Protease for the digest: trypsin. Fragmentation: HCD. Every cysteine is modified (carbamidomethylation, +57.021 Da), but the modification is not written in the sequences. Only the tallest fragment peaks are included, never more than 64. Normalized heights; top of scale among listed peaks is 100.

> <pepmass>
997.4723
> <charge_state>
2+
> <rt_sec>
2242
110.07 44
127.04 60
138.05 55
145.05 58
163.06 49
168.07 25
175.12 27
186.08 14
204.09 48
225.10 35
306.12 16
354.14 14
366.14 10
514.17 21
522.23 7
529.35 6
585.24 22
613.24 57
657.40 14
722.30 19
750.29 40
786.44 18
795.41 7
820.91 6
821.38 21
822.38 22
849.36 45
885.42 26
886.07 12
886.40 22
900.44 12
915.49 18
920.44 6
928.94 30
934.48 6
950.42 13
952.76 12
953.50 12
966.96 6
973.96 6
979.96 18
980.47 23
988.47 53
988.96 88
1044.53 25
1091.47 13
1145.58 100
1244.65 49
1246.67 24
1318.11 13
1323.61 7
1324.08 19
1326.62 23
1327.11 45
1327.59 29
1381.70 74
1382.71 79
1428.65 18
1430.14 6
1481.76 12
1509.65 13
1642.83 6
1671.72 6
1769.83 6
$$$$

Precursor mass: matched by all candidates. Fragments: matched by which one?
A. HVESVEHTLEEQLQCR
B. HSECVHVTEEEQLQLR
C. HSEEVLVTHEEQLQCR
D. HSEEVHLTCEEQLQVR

Candidate B. Series b and y, matched ions: 2 for A, 20 for B, 7 for C and 7 for D.

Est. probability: 0.99
Identified fragments:
- 110.07: Imm-H
- 175.12: y1
- 225.10: b2
- 354.14: b3
- 514.17: b4
- 529.35: y4
- 585.24: a5
- 613.24: b5
- 657.40: y5
- 722.30: a6
- 750.29: b6
- 786.44: y6
- 820.91: y13++
- 821.38: a7
- 822.38: a7 iso1
- 849.36: b7
- 885.42: y14++
- 915.49: y7
- 920.44: y15-NH3++
- 928.94: y15++
- 950.42: b8
- 988.47: parent-H2O++
- 988.96: parent-NH3++
- 1044.53: y8
- 1145.58: y9
- 1244.65: y10
- 1381.70: y11
- 1382.71: y11 iso1
- 1769.83: y14